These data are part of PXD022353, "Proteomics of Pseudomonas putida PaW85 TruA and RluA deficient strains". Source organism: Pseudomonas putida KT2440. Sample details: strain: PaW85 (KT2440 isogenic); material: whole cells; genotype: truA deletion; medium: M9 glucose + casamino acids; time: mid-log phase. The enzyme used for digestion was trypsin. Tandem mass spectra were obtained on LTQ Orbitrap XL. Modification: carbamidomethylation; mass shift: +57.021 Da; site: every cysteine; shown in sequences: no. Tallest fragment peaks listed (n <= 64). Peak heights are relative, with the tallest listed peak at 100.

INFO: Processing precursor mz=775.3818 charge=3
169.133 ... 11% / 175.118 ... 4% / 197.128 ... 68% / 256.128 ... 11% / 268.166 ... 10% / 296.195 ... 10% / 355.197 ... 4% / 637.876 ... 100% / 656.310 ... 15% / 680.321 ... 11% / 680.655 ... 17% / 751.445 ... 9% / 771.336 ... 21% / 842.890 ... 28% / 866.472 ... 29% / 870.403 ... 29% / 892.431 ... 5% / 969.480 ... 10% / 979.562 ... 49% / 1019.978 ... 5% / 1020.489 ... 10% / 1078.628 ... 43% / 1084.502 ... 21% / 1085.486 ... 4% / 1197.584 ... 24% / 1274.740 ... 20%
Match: LTAPSAVASDDVLDVVDAHEGSR
ID confidence: probable, 90%
Mods: none
Elemental formula: C97H158N28O38
Calculated monoisotopic mass: 2323.1292 Da
Precursor error: -2.4 ppm
Cleavages seen: 10 of 22
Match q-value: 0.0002
Measured neutral mass: 2323.124 Da
Ion assignments: 175.118 y1, 197.128 b2-18, 256.128 int(APS), 268.166 b3-18, 355.197 int(PSAV), 656.310 y6, 680.321 y20^3, 680.655 y20^3 isotope, 771.336 y7, 842.890 y16^2, 870.403 y8, 892.431 y17^2, 969.480 y9, 1019.978 y20^2, 1020.489 y20^2 isotope, 1084.502 y10, 1197.584 y11